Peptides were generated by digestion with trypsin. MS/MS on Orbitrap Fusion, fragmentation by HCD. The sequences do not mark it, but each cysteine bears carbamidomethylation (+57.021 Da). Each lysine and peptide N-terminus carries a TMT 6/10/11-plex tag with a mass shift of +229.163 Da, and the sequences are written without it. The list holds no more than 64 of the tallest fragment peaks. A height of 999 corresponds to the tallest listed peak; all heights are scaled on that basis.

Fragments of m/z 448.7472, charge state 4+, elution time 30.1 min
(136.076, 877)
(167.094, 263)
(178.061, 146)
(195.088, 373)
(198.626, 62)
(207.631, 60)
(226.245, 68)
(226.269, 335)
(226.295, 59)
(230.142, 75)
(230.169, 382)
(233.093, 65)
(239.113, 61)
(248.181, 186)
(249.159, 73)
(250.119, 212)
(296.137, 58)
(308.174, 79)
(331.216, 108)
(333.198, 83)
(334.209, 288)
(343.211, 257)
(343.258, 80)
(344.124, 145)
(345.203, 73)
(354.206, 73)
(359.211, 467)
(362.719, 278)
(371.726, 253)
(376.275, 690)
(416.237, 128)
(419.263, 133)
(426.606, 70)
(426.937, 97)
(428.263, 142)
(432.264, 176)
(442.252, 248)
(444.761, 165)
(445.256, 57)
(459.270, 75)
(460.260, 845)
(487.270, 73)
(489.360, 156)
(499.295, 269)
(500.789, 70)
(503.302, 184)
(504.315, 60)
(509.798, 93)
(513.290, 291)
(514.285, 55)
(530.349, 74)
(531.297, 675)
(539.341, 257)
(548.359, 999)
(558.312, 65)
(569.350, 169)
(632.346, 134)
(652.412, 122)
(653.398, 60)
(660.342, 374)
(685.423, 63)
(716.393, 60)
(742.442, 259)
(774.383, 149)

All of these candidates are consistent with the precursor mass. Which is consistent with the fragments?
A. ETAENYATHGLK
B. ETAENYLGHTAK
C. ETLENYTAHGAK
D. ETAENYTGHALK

B: ETAENYLGHTAK.

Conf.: confident
Peak identities:
136.076 → imm. Y
167.094 → int(GH-CO)
195.088 → int(GH)
230.169 → cleaved tag
239.113 → int(HT)
296.137 → int(GHT)
308.174 → int(LGH)
331.216 → a1
334.209 → y4-H2O++
343.211 → y4++
359.211 → b1
362.719 → y5-H2O++
371.726 → y5++
376.275 → y1
419.263 → y6-H2O++
428.263 → y6++
432.264 → a2
442.252 → b2-H2O
460.260 → b2
500.789 → y7-H2O++
503.302 → a3
509.798 → y7++
513.290 → b3-H2O
530.349 → y3-H2O
531.297 → b3
548.359 → y3
558.312 → y8-NH3++
632.346 → a4
660.342 → b4
685.423 → y4
742.442 → y5
774.383 → b5